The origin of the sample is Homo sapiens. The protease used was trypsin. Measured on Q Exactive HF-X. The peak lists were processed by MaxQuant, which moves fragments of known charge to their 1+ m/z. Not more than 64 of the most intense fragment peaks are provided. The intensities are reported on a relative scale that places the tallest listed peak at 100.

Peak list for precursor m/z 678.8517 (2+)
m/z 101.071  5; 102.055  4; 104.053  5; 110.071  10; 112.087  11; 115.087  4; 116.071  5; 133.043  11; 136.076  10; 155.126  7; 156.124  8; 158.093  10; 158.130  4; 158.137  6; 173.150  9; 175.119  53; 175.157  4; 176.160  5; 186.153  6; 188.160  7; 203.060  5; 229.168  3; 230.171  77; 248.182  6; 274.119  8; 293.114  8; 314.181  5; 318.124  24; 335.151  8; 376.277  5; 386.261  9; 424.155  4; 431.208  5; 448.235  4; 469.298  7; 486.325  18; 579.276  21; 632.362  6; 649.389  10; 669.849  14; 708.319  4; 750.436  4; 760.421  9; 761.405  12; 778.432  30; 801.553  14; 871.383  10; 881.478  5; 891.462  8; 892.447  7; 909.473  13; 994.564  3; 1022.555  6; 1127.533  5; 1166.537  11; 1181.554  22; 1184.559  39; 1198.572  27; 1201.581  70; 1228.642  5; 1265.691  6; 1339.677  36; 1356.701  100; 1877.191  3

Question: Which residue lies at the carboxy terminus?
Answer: The residue is arginine (R).

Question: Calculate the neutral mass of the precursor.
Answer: 1355.689 Da, which is the difference m/z − 1.00728 multiplied by 2.

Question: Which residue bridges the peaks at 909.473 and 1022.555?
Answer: With a residue mass of 113.084, leucine or isoleucine (L/I) matches the gap of 113.082.

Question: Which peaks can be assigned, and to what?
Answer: 175.119: y1 +R; 335.151: y2 +C[Carbamidomethyl]; 448.235: y3 +L; 579.276: y4 +M; 708.319: y5 +E; 871.383: y6 +Y; 1228.642: y7 +K[TMT6plex]; 486.325: b2 +QK[TMT6plex]; 649.389: b3 +Y; 778.432: b4 +E; 909.473: b5 +M; 1022.555: b6 +L; 158.093: y1-NH3; 318.124: y2-NH3; 431.208: y3-NH3; 469.298: b2-NH3; 632.362: b3-NH3; 760.421: b4-H2O; 761.405: b4-NH3; 891.462: b5-H2O; 892.447: b5-NH3; 101.071: a1; 750.436: a4; 881.478: a5; 994.564: a6; 669.849: prec-H2O^2+; 1356.701: prec; 424.155: internal-YEM; 102.055: imm(E); 104.053: imm(M); 112.087: imm(R-NH3); 133.043: imm(C(cam)); 136.076: imm(Y); 230.171: whole tag

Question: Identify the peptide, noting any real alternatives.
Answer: QK[TMT6plex]YEMLC[Carbamidomethyl]R
Estimated probability: 99%

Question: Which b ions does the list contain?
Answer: b2, b3, b4, b5 and b6.